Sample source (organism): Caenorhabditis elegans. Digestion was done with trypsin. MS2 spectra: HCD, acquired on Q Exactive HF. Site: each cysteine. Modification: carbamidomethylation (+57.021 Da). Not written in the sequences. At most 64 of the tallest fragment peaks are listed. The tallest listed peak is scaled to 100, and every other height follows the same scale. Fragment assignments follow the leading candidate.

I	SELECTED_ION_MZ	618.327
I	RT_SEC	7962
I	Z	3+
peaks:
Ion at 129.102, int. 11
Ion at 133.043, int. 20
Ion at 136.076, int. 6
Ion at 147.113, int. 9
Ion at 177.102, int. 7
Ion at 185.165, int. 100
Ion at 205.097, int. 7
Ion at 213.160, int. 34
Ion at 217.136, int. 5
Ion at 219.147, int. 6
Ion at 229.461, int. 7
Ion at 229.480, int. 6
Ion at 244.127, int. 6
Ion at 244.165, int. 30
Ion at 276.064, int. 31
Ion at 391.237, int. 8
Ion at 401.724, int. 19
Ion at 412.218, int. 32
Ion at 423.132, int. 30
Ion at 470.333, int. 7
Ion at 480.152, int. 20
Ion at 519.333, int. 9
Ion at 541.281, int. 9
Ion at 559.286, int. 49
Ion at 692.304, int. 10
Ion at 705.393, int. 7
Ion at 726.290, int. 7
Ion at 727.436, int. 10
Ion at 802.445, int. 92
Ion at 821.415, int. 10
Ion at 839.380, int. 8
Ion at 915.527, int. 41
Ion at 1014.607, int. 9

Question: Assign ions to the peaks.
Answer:
| m/z | ion |
|---|---|
| 147.113 | y(1) |
| 244.165 | y(2) |
| 391.237 | y(3) |
| 519.333 | y(4) |
| 705.393 | y(6) |
| 802.445 | y(7) |
| 401.724 | y(7)++ |
| 915.527 | y(8) |
| 1014.607 | y(9) |
| 213.160 | b(2) |
| 692.304 | b(6) |
| 839.380 | b(7) |
| 129.102 | y(1)-H2O |
| 185.165 | a(2) |
| 177.102 | int GF-CO |
| 205.097 | int GF |
| 244.127 | int DK |
| 276.064 | int CD |
| 412.218 | int PADK |
| 423.132 | int FCD |
| 480.152 | int GFCD |
| 559.286 | int PADKF |
| 133.043 | immonium C(cam) |

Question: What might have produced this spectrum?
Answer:
#1 VLGFCDFVLPADKFPK 99%

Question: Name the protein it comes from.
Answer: Sodium/potassium-transporting ATPase subunit alpha (eat-6, Q27461), residues 525 to 540.

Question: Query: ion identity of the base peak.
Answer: Ion a(2) is the peak at m/z 185.165: the first 2 residues (VL), charge 1+, minus CO.

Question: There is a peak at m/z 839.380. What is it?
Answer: m/z 839.380 is labelled b(7), which refers to the first 7 residues (VLGFCDF), charge 1+.